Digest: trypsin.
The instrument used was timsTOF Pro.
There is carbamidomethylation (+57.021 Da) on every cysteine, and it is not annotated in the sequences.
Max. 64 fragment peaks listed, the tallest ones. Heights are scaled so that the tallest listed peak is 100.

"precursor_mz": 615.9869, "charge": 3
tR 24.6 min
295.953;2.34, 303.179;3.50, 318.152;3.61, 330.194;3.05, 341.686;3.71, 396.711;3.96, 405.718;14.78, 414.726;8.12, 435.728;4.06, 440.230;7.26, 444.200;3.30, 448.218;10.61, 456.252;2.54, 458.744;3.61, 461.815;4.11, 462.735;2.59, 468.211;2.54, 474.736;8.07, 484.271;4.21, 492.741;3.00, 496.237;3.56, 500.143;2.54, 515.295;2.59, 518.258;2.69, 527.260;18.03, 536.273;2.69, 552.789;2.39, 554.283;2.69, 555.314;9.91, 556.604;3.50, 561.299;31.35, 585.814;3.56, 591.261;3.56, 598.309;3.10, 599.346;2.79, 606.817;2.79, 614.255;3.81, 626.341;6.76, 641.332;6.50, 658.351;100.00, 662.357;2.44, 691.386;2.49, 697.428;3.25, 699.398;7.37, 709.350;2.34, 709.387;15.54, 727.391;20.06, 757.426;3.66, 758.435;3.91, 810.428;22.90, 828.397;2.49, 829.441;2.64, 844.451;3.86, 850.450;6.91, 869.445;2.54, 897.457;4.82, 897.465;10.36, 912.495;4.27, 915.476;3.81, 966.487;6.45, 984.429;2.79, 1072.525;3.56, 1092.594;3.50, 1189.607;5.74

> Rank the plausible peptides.
RPVMAATTSSSVPLSGER
Probability correct: 99%

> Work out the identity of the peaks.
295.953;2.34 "unknown", 303.179;3.50 "unknown", 318.152;3.61 "unknown", 330.194;3.05 "unknown", 341.686;3.71 "unknown", 396.711;3.96 "unknown", 405.718;14.78 "b8-H2O^2", 414.726;8.12 "b8^2", 435.728;4.06 "unknown", 440.230;7.26 "unknown", 444.200;3.30 "unknown", 448.218;10.61 "y4", 456.252;2.54 "unknown", 458.744;3.61 "unknown", 461.815;4.11 "unknown", 462.735;2.59 "unknown", 468.211;2.54 "unknown", 474.736;8.07 "unknown", 484.271;4.21 "b4", 492.741;3.00 "b10-H2O^2", 496.237;3.56 "unknown", 500.143;2.54 "unknown", 515.295;2.59 "unknown", 518.258;2.69 "unknown", 527.260;18.03 "unknown", 536.273;2.69 "b11-H2O^2", 552.789;2.39 "unknown", 554.283;2.69 "unknown", 555.314;9.91 "b5", 556.604;3.50 "unknown", 561.299;31.35 "y5", 585.814;3.56 "unknown", 591.261;3.56 "unknown", 598.309;3.10 "unknown", 599.346;2.79 "unknown", 606.817;2.79 "unknown", 614.255;3.81 "unknown", 626.341;6.76 "b6", 641.332;6.50 "y6-NH3", 658.351;100.00 "y6", 662.357;2.44 "unknown", 691.386;2.49 "unknown", 697.428;3.25 "unknown", 699.398;7.37 "a7", 709.350;2.34 "unknown", 709.387;15.54 "b7-H2O", 727.391;20.06 "b7", 757.426;3.66 "y7", 758.435;3.91 "unknown", 810.428;22.90 "b8-H2O", 828.397;2.49 "unknown", 829.441;2.64 "unknown", 844.451;3.86 "y8", 850.450;6.91 "unknown", 869.445;2.54 "unknown", 897.457;4.82 "unknown", 897.465;10.36 "b9-H2O", 912.495;4.27 "unknown", 915.476;3.81 "b9", 966.487;6.45 "unknown", 984.429;2.79 "unknown", 1072.525;3.56 "b11-NH3", 1092.594;3.50 "unknown", 1189.607;5.74 "unknown"

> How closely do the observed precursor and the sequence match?
Computed m/z 615.9878, giving -1.4 ppm error.

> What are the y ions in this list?
y4, y5, y6, y7 and y8.